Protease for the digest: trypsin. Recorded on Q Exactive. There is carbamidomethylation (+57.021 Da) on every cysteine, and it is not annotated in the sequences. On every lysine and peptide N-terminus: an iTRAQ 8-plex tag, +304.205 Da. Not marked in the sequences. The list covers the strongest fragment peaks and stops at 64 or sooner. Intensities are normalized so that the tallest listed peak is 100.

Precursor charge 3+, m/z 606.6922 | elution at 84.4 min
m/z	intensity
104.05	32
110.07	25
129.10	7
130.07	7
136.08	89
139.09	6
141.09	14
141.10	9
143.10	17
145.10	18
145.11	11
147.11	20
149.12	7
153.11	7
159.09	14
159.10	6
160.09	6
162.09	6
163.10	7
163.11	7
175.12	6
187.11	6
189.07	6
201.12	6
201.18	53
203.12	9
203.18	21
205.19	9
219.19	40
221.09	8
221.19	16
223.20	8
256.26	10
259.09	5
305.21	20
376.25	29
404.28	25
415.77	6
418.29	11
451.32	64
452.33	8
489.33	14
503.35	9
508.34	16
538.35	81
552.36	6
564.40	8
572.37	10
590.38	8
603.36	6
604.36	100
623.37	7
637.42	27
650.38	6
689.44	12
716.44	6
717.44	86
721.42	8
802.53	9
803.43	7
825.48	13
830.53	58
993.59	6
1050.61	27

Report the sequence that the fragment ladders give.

The precursor's neutral mass is 1817.055 Da, given m/z 606.6922 and charge 3+.

With water plus a proton (19.018) as the starting point, the y ladder from the C-terminus reads:
y1 451.32: +432.30 = K(+304.21)
y2 538.35: +87.03 = S
y3 637.42: +99.07 = V
y5 825.48: +188.06 = possibly G + M, or S + T
MH+ exceeds the last y ion by 992.58, corresponding to residues not identified by this step

Series: b; read from: N-terminus; start: a proton (1.007):
b1 376.25: +375.24 = A with the terminal +304.21
b2 489.33: +113.08 = L/I
b3 604.36: +115.03 = D
b4 717.44: +113.08 = L/I
b5 830.53: +113.09 = L/I
b6 993.59: +163.06 = Y
b7 1050.61: +57.02 = G

Between the cleavages of b 1050.61 and y 637.42, by the precursor mass: 131.04 = M

Result: ALDLLYGMVSK, 1817.058 Da (calculated). The mass differences alone cannot distinguish L from I.

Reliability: near certain, 99%
Ion assignments: 104.05 (Imm-M); 136.08 (Imm-Y); 187.11 (VS internal); 189.07 (GM internal); 221.09 (YG internal); 376.25 (b1); 451.32 (y1); 489.33 (b2); 538.35 (y2); 604.36 (b3); 637.42 (y3); 689.44 (a4); 717.44 (b4); 802.53 (a5); 825.48 (y5); 830.53 (b5); 993.59 (b6); 1050.61 (b7)